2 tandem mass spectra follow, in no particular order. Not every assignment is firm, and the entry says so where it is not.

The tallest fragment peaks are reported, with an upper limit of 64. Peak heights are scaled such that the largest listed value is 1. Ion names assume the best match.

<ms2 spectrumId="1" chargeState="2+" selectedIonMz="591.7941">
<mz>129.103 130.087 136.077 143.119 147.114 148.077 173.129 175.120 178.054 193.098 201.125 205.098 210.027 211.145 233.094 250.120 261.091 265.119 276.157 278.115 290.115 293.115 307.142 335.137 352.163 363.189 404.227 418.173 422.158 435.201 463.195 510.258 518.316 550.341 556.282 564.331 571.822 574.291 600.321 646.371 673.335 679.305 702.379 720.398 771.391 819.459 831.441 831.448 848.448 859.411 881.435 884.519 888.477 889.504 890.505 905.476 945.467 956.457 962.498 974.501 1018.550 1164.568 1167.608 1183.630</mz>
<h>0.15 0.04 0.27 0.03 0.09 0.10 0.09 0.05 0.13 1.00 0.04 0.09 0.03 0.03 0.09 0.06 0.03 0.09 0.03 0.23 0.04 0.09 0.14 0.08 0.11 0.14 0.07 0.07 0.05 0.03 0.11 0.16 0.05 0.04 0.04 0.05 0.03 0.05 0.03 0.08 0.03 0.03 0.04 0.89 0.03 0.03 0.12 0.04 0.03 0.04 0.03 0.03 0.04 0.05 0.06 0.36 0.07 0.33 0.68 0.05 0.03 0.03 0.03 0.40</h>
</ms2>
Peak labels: {"147.114": "y1 +K", "276.157": "y2 +E", "363.189": "y3 +S", "510.258": "y4 +F", "720.398": "y6 +PL", "848.448": "y7 +Q", "905.476": "y8 +G", "962.498": "y9 +G", "278.115": "b2 +[Carbamidomethyl]-YG", "335.137": "b3 +G", "463.195": "b4 +Q", "673.335": "b6 +PL", "129.103": "y1-H2O", "130.087": "y1-NH3", "945.467": "y9-NH3", "193.098": "a1", "250.120": "a2", "307.142": "a3", "435.201": "a4", "211.145": "int PL", "574.291": "int PLFSE", "136.077": "Y immonium"}
Best candidate: [Carbamidomethyl]-YGGQPLFSEK - fair, 75%

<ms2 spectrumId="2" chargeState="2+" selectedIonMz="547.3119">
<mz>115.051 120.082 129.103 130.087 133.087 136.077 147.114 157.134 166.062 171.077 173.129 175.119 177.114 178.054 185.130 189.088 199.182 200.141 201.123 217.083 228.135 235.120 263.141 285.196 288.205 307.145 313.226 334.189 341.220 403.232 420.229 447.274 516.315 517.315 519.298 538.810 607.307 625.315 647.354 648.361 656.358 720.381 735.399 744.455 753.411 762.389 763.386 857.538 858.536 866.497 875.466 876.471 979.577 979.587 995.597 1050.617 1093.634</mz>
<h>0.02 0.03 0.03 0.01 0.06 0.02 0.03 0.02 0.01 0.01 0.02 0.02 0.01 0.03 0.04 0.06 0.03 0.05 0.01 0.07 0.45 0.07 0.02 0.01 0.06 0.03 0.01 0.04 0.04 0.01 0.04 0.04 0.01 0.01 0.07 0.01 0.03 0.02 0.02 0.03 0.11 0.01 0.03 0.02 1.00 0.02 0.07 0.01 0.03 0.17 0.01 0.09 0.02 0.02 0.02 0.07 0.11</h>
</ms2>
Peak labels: {"147.114": "y1 +K", "307.145": "y2 +C[Carbamidomethyl]", "420.229": "y3 +L", "519.298": "y4 +V", "656.358": "y5 +H", "753.411": "y6 +P", "866.497": "y7 +L", "979.577": "y8 +L", "115.051": "b1 +[Carbamyl]-A", "228.135": "b2 +L", "341.220": "b3 +L", "129.103": "y1-H2O", "130.087": "y1-NH3", "200.141": "a2", "313.226": "a3", "235.120": "int PH", "334.189": "int PHV", "447.274": "int LPHV", "607.307": "int PHVLC[Carbamidomethyl]"}
Best candidate: [Carbamyl]-ALLPHVLC[Carbamidomethyl]K - good, 85%
Molecular formula: C49H84N14O12S; Precursor mass error: -2.0 ppm; Explained intensity: 66%; Organism: Homo sapiens

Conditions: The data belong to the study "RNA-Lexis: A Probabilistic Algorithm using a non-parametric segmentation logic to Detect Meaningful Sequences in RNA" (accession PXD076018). This one is from Homo sapiens. Enzyme used for proteolysis: trypsin. Spectra were acquired on Orbitrap Exploris 480. Fragment m/z values are singly charged equivalents where a charge could be assigned, and as recorded otherwise.